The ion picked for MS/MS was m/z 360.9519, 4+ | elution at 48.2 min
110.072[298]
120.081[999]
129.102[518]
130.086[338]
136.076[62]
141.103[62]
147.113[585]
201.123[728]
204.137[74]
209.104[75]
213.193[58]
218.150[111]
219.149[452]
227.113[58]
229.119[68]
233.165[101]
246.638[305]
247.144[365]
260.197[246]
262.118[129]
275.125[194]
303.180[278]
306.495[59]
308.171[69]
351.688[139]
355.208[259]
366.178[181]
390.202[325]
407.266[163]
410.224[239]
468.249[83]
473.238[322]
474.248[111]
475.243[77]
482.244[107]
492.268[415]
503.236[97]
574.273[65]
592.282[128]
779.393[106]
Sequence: IWRHEGPSAFLK (probable)
Mods: none
Calculated mass: 1439.7674 Da
Intensity explained: 45%
Backbone bonds with an ion: 5 of 11
Source protein: Mitochondrial glutamate carrier 1 (Slc25a22, Q9D6M3)
Protein positions: 275-286
Species: Mus musculus
Order not fixed by the main ion series: I1-G6, P7-S8
What each peak is:
| m/z | ion |
|---|---|
| 110.072 | immonium H |
| 120.081 | immonium F |
| 129.102 | y1-H2O |
| 130.086 | y1-NH3 |
| 147.113 | y1 |
| 204.137 | y3^2+ |
| 260.197 | y2 |
| 390.202 | b6^2+ |
| 407.266 | y3 |
| 473.238 | b8-H2O^2+ |
| 482.244 | b8^2+ |
| 779.393 | b6 |

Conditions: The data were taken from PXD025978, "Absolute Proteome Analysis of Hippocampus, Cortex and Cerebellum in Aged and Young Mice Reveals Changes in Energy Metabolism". The sample analysed here came from Mus musculus. Sample details: strain: C57BL/10J; extract: SDS lysate, MED FASP LysC and trypsin digest. Protease for the digest: trypsin. For these measurements the instrument was Q Exactive HF and fragmentation was done by HCD.